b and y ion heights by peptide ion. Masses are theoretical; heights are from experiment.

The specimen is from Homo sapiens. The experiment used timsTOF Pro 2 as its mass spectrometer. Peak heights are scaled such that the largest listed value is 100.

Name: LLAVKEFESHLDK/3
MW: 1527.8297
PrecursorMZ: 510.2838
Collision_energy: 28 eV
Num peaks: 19
227.175 40 b2
262.140 84 y2
375.224 50 y3
397.281 58 b4
509.284 24 b9++
512.283 39 y4
525.376 25 b5
566.785 60 y9++
599.315 39 y5
616.320 82 y10++
651.838 88 y11++
708.380 100 y12++
728.357 21 y6
801.487 67 b7
875.426 27 y7
1004.468 44 y8
1017.562 35 b9
1132.563 31 y9
1231.632 38 y10

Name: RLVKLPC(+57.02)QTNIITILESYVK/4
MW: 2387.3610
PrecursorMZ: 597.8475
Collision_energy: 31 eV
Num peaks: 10
434.265 66 b7++
497.356 46 b4
548.818 82 b9++
605.840 67 b10++
610.440 14 b5
625.319 43 y5
662.382 100 b11++
718.924 56 b12++
738.403 31 y6
952.535 26 y8

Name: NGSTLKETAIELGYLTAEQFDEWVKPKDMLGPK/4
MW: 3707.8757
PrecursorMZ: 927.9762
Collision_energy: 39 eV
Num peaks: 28
301.187 63 y3
414.271 39 y4
443.247 67 y8++
572.796 96 b11++
601.330 62 b6
629.338 76 b12++
657.849 96 b13++
730.373 61 b7
739.380 60 b14++
795.922 65 b15++
831.421 13 b8
846.446 76 b16++
902.458 59 b9
973.988 85 y16++
1009.506 65 y17++
1010.515 88 b19++
1015.542 55 b10
1060.030 54 y18++
1116.572 79 y19++
1144.584 41 b11
1198.104 100 y20++
1226.615 59 y21++
1257.668 40 b12
1283.156 87 y22++
1298.729 29 y11
1314.690 80 b13
1347.678 72 y23++
1348.658 78 b24++

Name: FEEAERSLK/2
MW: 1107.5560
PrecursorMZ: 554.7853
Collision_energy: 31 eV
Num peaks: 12
260.197 27 y2
277.118 69 b2
347.229 49 y3
406.161 40 b3
503.330 56 y4
632.373 94 y5
703.410 80 y6
762.342 25 b6
832.452 100 y7
849.374 38 b7
961.495 41 y8
962.458 84 b8

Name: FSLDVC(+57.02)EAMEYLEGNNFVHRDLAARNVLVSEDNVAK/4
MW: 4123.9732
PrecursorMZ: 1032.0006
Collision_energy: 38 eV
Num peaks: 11
348.192 89 b3
463.219 100 b4
562.287 72 b5
851.360 71 b7
922.398 32 b8
935.511 41 y17++
1127.109 75 y20++
1187.627 11 y11
1334.183 76 y24++
1390.726 44 y25++
1458.628 17 b12

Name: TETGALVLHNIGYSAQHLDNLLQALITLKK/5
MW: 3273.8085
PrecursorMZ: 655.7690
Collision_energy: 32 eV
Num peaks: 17
275.208 11 y2
332.145 57 b3
358.257 100 y6++
489.340 58 y4
602.424 40 y5
715.508 31 y6
741.966 27 y13++
786.545 38 y7
874.525 23 y15++
914.603 17 y8
922.499 46 b9
953.495 64 b18++
1011.008 27 b19++
1063.602 53 y19++
1068.029 39 b20++
1124.572 42 b21++
1181.114 5 b22++

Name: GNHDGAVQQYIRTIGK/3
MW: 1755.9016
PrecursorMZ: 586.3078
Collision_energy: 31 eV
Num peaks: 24
390.175 64 b8++
418.266 62 y4
424.158 78 b4
481.179 82 b5
489.790 86 y8++
535.736 75 b10++
552.216 68 b6
553.819 85 y9++
574.367 79 y5
603.354 95 y10++
651.284 86 b7
667.383 79 y12++
687.451 41 y6
720.853 45 b13++
724.896 62 y13++
779.343 59 b8
793.426 60 y14++
805.905 61 b15++
850.447 45 y15++
850.515 68 y7
907.402 100 b9
978.573 44 y8
1070.465 42 b10
1106.632 41 y9

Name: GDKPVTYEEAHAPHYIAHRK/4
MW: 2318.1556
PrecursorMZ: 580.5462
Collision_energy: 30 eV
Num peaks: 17
440.273 39 y3
497.272 49 b5
511.310 100 y4
546.807 44 y9++
598.320 41 b6
615.336 54 y10++
624.394 51 y5
715.376 85 y12++
761.383 31 b7
766.860 60 b14++
779.897 46 y13++
861.429 69 y14++
890.425 25 b8
911.953 33 y15++
961.487 6 y16++
1019.468 57 b9
1021.569 22 y8

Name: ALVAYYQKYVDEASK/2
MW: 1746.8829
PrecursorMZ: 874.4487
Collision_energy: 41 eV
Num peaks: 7
355.234 94 b4
434.225 100 y4
809.419 36 b7
811.383 35 y7
939.478 45 y8
1067.537 62 y9
1230.600 35 y10

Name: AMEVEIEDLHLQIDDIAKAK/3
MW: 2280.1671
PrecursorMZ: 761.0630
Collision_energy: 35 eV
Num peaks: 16
332.127 41 b3
431.196 54 b4
560.238 60 b5
682.898 91 y12++
740.412 83 y13++
760.420 56 y7
761.385 79 b13++
804.933 64 y14++
861.475 100 y15++
873.504 57 y8
925.997 64 y16++
975.531 54 y17++
1001.563 25 y9
1040.052 76 y18++
1114.647 46 y10
1364.790 39 y12

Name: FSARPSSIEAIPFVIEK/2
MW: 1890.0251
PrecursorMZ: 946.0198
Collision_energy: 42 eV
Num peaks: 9
276.155 100 y2
462.246 78 b4
488.308 39 y4
635.376 42 y5
732.429 62 y6
1046.526 45 b10
1159.611 42 b11
1403.732 39 b13
1429.794 59 y13

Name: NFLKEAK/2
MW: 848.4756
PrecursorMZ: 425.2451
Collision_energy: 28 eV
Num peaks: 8
218.150 18 y2
347.193 48 y3
375.203 58 b3
475.287 61 y4
588.372 100 y5
632.340 30 b5
703.377 35 b6
735.440 58 y6

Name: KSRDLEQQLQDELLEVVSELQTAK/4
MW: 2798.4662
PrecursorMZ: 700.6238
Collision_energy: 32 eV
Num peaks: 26
319.198 63 y3
438.245 54 y8++
447.256 44 y4
487.779 67 y9++
549.799 58 b9++
560.340 27 y5
613.828 58 b10++
671.341 60 b11++
689.383 43 y6
729.389 46 b6
735.863 65 b12++
776.415 74 y7
787.420 70 y14++
792.405 41 b13++
848.947 69 b14++
857.448 60 b7
875.483 76 y8
913.468 79 b15++
963.002 100 b16++
974.552 38 y9
1098.590 17 b9
1100.571 28 y19++
1103.594 37 y10
1120.574 46 b19++
1216.678 26 y11
1226.649 53 b10